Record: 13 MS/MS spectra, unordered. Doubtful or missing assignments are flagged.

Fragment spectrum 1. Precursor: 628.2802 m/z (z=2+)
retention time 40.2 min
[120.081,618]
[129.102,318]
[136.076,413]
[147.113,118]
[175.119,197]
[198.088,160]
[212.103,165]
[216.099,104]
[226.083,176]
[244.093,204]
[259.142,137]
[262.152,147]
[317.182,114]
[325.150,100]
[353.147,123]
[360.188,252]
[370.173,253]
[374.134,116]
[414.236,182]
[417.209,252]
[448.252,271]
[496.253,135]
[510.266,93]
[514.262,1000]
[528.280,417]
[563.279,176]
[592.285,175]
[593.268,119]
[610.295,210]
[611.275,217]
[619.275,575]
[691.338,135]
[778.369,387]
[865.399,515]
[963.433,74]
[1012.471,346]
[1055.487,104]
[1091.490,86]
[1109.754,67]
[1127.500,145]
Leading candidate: QDFSSQDSVSR (99%)
Molecular formula: C50H78N16O22; Residues the ladder does not order: S8-V9
Assigned peaks:
imm F: 120.08
y1: 175.12
a2: 216.10
b2-H2O: 226.08
b2: 244.09
y2: 262.15
b3-NH3: 374.13
y4: 448.25
y5: 563.28
precursor-H2O^2: 619.28
y6: 691.34
y7: 778.37
y8: 865.40
y9: 1012.47
y10: 1127.50

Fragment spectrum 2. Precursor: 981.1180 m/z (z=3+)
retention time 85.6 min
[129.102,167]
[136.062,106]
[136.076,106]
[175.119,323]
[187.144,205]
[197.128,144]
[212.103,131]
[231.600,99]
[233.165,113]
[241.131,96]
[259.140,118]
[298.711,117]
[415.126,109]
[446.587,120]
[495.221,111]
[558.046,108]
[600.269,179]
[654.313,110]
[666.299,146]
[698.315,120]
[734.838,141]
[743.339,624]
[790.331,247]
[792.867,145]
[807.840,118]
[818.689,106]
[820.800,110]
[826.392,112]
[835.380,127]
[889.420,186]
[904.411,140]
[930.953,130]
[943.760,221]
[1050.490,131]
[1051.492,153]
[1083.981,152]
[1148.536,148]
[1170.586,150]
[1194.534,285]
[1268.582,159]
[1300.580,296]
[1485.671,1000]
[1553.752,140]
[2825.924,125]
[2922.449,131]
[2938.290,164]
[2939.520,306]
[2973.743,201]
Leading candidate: LTQGMDIQWM[Oxidation]HVPGHSGFIGNEEADR (65%); or LTQGM[Oxidation]DIQWMHVPGHSGFIGNEEADR (25%)
Same sequence; the site is what is uncertain.
Assigned peaks under the best match:
y1: 175.12
a2: 187.14
b2-H2O: 197.13
y12^2: 666.30
y14-NH3^2: 734.84
y14^2: 743.34
y7: 790.33
y15^2: 792.87
y9: 1050.49
y9 iso1: 1051.49
y20^2: 1148.54
y11: 1194.53
y14: 1485.67
b13: 1553.75

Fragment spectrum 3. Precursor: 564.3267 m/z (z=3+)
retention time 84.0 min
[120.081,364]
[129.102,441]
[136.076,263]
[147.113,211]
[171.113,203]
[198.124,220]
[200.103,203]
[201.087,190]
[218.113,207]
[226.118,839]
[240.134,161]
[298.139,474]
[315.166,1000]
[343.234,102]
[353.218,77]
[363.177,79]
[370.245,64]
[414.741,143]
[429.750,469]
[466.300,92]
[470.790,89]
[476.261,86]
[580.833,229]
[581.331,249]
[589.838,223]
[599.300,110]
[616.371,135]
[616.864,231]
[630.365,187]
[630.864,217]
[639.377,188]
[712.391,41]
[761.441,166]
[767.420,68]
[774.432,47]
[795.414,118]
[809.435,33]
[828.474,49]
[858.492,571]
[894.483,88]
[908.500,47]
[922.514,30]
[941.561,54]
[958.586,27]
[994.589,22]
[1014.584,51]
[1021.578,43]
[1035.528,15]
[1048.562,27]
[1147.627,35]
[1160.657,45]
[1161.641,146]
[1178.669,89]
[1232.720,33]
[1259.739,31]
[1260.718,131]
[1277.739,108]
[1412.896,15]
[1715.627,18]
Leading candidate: QKLLPHQLYGVVPQA (90%)
Molecular formula: C79H127N21O20; Residues the ladder does not order: Q1-L3, L4-L8, Y9-G10, Q14-A15
Assigned peaks:
b2-H2O^2: 120.08
imm Y: 136.08
internal-PQ-CO: 198.12
y2-H2O: 200.10
y2-NH3: 201.09
y2: 218.11
internal-PQ: 226.12
b2-NH3: 240.13
y3-NH3: 298.14
y3: 315.17
b3-NH3: 353.22
internal-PHQ: 363.18
b3: 370.25
b7-NH3^2: 414.74
b4-NH3: 466.30
b8-H2O^2: 470.79
internal-LPHQ: 476.26
b10-H2O^2: 580.83
b10-NH3^2: 581.33
b10^2: 589.84
b11-H2O^2: 630.37
b11-NH3^2: 630.86
b11^2: 639.38
b7-NH3: 828.47
b8-NH3: 941.56
b8: 958.59
b10-H2O: 1160.66
b10-NH3: 1161.64
b10: 1178.67
b11-NH3: 1260.72
b11: 1277.74

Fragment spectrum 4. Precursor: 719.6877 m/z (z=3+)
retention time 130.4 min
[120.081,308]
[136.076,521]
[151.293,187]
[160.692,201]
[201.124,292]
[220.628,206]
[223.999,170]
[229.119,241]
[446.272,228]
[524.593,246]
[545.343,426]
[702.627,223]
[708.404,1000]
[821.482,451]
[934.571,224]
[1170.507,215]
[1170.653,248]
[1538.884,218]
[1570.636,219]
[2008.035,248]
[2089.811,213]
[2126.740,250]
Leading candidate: VESFSEDEWNLLYVAVTR (90%)
Molecular formula: C98H145N23O32; Residues the ladder does not order: V1-E2, S3-N10, A15-R18
Assigned peaks:
imm F: 120.08
imm Y: 136.08
a2: 201.12
b2: 229.12
y4: 446.27
y5: 545.34
y6: 708.40
y7: 821.48
y8: 934.57

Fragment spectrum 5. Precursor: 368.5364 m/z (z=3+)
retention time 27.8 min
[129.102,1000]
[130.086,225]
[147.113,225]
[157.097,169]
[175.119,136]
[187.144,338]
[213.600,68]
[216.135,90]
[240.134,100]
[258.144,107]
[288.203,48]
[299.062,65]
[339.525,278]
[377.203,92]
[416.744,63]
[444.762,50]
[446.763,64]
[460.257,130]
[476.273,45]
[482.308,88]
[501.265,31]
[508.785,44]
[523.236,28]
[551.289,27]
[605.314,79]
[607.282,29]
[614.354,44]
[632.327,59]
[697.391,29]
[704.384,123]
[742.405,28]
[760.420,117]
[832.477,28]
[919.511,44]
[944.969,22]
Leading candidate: SPSKVEVTEK (99%)
Molecular formula: C47H82N12O18; Residues the ladder does not order: T8-E9
Assigned peaks:
y1-H2O: 129.10
y1-NH3: 130.09
y1: 147.11
a2: 157.10
y2-H2O: 258.14
y9^3: 339.53
y3: 377.20
y7^2: 416.74
y8^2: 460.26
y4: 476.27
y9^2: 508.79
y5: 605.31
y6: 704.38
y7: 832.48
y8: 919.51

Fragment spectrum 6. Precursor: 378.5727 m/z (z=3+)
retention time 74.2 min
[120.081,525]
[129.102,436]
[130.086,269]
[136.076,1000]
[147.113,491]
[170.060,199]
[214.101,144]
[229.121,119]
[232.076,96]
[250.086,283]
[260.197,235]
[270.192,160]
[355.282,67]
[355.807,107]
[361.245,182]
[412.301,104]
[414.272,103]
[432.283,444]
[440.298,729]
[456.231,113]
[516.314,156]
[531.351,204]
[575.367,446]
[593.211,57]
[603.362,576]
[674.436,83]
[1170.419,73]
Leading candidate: RLLGYVATLK (99%)
Molecular formula: C53H92N14O13; Residues the ladder does not order: R1-L2, L3-G4
Assigned peaks:
y1-H2O: 129.10
y1-NH3: 130.09
imm Y: 136.08
y1: 147.11
y2: 260.20
b2: 270.19
a3: 355.28
y3: 361.25
a4: 412.30
y4-H2O: 414.27
y4: 432.28
b4: 440.30
y5: 531.35
a5: 575.37
b5: 603.36

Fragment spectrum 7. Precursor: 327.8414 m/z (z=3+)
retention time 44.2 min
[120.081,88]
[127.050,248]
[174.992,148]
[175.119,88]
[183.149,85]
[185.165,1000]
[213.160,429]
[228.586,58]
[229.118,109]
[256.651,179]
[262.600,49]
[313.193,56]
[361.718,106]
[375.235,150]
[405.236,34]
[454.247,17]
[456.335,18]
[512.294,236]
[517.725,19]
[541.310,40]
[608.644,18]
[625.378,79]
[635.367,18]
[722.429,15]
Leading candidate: GDSPLHSIR (99%)
Molecular formula: C41H68N14O14; Residues the ladder does not order: G1-D2, S7-I8
Assigned peaks:
y1: 175.12
y4^2: 256.65
y5^2: 313.19
y6^2: 361.72
y3: 375.24
y7^2: 405.24
y4: 512.29
y5: 625.38
y6: 722.43

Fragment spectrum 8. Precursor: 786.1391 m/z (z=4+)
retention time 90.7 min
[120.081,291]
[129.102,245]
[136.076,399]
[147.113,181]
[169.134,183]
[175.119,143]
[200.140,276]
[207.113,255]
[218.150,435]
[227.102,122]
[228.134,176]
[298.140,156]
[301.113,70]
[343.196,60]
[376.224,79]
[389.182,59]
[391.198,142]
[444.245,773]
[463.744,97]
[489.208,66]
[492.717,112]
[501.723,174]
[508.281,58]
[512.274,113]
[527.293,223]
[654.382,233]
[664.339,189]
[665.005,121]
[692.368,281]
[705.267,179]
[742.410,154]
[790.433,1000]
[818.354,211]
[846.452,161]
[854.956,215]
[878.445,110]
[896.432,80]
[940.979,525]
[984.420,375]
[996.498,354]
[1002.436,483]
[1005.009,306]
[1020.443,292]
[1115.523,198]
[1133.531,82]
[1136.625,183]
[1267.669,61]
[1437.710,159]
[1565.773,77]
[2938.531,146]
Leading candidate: SFSMHDLTTIQGDEPVGQRPYQPLPEAK (90%)
Molecular formula: C138H213N37O45S; Residues the ladder does not order: S1-D6, G12-D13, P15-V16, G17-Q22, P23-L24, P25-E26
Assigned peaks:
imm F: 120.08
y1-H2O: 129.10
imm Y: 136.08
y1: 147.11
y2-H2O: 200.14
a2: 207.11
y2: 218.15
internal-EP: 227.10
internal-PEA: 298.14
internal-QGD: 301.11
internal-TIQ: 343.20
internal-PYQ: 389.18
y4: 444.25
b9-H2O^2: 501.72
internal-PLPEA: 508.28
y14^3: 527.29
y6: 654.38
y12^2: 692.37
b6: 705.27
y14^2: 790.43
b7: 818.35
y15^2: 854.96
y17^2: 940.98
y18-NH3^2: 996.50
b9-H2O: 1002.44
y18^2: 1005.01
b9: 1020.44
b10-H2O: 1115.52
b10: 1133.53

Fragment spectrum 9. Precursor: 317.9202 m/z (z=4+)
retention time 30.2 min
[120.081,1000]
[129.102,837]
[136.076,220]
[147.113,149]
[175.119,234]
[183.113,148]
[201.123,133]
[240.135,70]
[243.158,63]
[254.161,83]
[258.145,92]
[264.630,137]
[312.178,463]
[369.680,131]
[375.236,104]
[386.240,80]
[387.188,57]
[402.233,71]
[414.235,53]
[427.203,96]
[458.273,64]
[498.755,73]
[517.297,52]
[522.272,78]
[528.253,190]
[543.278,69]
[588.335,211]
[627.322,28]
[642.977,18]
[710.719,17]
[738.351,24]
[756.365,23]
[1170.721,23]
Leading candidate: VKEGVEVTDHR (99%)
Molecular formula: C53H89N17O19; Residues the ladder does not order: V1-G4
Assigned peaks:
y1: 175.12
y4^2: 264.63
y2: 312.18
y6-H2O^2: 369.68
a4: 386.24
b4: 414.24
y3: 427.20
y4: 528.25
y5: 627.32
y6-H2O: 738.35
y6: 756.37

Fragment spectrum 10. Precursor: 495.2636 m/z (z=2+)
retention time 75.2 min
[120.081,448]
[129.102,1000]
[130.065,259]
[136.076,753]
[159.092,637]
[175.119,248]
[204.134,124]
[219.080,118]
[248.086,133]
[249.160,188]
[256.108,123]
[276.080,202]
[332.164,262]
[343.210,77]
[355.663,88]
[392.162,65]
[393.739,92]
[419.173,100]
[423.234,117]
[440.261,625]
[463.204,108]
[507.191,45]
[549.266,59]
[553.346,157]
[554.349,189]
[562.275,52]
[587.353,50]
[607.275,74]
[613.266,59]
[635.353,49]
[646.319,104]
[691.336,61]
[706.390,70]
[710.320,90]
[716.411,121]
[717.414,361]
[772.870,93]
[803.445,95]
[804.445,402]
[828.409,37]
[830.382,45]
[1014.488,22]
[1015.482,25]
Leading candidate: WSYLPPAR (99%)
Molecular formula: C48H68N12O11; Residues the ladder does not order: P6-A7
Assigned peaks:
imm Y: 136.08
imm W: 159.09
y1: 175.12
b2-H2O: 256.11
y3: 343.21
b3-H2O: 419.17
y4-NH3: 423.23
y4: 440.26
y5: 553.35
y6: 716.41
y7: 803.45

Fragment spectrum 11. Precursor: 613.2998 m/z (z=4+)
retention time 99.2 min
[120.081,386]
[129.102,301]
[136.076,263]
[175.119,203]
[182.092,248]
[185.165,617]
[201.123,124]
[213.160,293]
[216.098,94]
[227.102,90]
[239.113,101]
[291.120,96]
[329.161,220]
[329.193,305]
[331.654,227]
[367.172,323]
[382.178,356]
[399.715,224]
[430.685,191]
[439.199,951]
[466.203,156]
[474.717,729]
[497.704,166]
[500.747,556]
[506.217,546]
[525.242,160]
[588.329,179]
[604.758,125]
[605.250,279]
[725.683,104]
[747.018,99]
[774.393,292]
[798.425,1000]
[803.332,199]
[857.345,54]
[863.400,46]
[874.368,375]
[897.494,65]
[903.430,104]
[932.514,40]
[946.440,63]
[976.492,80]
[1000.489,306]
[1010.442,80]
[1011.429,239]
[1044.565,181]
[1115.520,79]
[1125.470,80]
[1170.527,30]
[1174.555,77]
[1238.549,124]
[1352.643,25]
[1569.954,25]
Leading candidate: VLIDIREYWM[Oxidation]DPEGEMKPGR (90%)
Molecular formula: C108H168N28O33S2; Residues the ladder does not order: V1-L2, I3-M10, G14-E15, M16-K17, P18-G19
Assigned peaks:
imm Y: 136.08
y1: 175.12
a2: 185.17
b2: 213.16
y3: 329.19
y9^2: 500.75
y5: 588.33
y7: 774.39
y8: 903.43
y9: 1000.49
y10: 1115.52

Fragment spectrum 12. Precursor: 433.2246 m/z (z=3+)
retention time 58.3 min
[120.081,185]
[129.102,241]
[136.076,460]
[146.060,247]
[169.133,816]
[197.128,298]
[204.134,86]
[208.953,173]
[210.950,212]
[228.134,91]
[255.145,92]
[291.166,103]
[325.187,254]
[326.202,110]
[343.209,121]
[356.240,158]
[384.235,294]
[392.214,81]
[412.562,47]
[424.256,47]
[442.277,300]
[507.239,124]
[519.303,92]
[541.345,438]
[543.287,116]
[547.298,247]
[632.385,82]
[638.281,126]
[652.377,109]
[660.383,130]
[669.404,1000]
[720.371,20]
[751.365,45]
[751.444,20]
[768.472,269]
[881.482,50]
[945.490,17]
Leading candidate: RNIYLMDTSGK (99%)
Molecular formula: C55H92N16O18S; Residues the ladder does not order: R1-I3, G10-K11
Assigned peaks:
y1-H2O: 129.10
imm Y: 136.08
y2: 204.13
y3: 291.17
a3: 356.24
b3: 384.24
y4: 392.21
y5: 507.24
a4: 519.30
b4: 547.30
a5: 632.39
y6: 638.28
b5: 660.38
y7: 751.37

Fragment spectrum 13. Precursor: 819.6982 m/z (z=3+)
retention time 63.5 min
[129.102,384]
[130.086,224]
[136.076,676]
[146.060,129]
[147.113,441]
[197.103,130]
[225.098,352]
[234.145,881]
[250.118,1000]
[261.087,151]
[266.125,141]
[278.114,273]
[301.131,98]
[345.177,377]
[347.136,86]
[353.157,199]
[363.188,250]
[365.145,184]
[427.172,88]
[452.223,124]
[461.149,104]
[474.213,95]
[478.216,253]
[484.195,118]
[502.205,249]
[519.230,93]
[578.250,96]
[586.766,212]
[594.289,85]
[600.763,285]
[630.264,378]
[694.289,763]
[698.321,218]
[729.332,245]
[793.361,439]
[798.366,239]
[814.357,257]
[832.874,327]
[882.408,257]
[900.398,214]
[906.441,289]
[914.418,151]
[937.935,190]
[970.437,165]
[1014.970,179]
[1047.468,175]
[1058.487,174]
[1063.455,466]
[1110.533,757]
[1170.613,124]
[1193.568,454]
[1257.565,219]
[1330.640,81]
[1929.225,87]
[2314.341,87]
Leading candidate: NYSHQVGNYHM[Oxidation]GFLVSEDESK (99%)
Molecular formula: C106H153N29O37S; Residues the ladder does not order: N1-Y2, G7-N8, G12-F13, S16-E17
Assigned peaks:
y1-H2O: 129.10
y1-NH3: 130.09
imm Y: 136.08
y1: 147.11
internal-SH-CO: 197.10
internal-SH: 225.10
y2: 234.15
a2: 250.12
b2-NH3: 261.09
internal-HQ: 266.13
b2: 278.11
internal-YH: 301.13
y3-H2O: 345.18
b3-H2O: 347.14
internal-SHQ: 353.16
y3: 363.19
b3: 365.15
internal-SHQV: 452.22
internal-SEDE: 461.15
a4: 474.21
y4: 478.22
b4-H2O: 484.20
b4: 502.21
b10^2: 600.76
b5: 630.26
y6: 694.29
y18^3: 698.32
b6: 729.33
y7: 793.36
precursor-CH4SO^3: 798.37
b14^2: 832.87
b15^2: 882.41
b8: 900.40
y8: 906.44
y16^2: 914.42
b9: 1063.46
y10: 1110.53
y11-CH4SO: 1193.57
y11: 1257.57

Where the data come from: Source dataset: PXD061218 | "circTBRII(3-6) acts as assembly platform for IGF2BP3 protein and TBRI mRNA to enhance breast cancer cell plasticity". Source species: Homo sapiens. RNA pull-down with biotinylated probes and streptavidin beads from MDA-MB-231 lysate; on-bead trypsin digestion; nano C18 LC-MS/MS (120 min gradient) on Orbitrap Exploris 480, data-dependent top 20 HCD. The peptides come from proteins digested with trypsin. The instrument was Orbitrap Exploris 480, and the fragmentation method was HCD.